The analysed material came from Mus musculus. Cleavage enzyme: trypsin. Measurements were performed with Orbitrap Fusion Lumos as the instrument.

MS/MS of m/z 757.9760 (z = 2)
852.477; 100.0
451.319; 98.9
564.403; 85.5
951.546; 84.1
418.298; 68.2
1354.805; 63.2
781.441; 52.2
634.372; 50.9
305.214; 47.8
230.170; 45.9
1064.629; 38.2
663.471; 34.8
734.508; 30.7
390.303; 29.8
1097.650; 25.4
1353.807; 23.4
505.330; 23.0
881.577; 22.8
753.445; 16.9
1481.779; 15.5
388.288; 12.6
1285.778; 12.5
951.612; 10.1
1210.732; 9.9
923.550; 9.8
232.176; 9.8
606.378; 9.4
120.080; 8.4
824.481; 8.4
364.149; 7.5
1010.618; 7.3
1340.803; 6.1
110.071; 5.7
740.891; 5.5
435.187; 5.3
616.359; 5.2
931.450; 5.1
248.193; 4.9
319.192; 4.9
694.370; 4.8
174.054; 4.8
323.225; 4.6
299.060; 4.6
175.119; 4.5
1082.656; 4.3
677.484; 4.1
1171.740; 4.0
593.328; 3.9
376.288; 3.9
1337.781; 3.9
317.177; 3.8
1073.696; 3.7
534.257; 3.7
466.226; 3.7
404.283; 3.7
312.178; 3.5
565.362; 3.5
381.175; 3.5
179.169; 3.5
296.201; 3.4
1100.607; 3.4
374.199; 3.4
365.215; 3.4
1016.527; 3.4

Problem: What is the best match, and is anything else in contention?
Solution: [TMTpro]-LSEFAVLK[TMTpro]
Estimated confidence: 0.99
Competing matches: n/a

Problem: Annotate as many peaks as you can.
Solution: 120.080 F immonium | 305.214 intact tag | 364.149 internal-SEF | 390.303 a1 | 418.298 b1 | 435.187 internal-SEFA | 451.319 y1 | 505.330 b2 | 564.403 y2 | 606.378 a3 | 616.359 b3-H2O | 634.372 b3 | 663.471 y3 | 734.508 y4 | 753.445 a4 | 781.441 b4 | 824.481 a5 | 852.477 b5 | 881.577 y5 | 923.550 a6 | 951.546 b6 | 1010.618 y6 | 1064.629 b7 | 1097.650 y7

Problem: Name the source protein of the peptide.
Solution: Nesprin-1 (Syne1, Q6ZWR6), residues 5122 to 5129.

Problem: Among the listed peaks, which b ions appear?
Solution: b1, b2, b3, b4, b5, b6 and b7.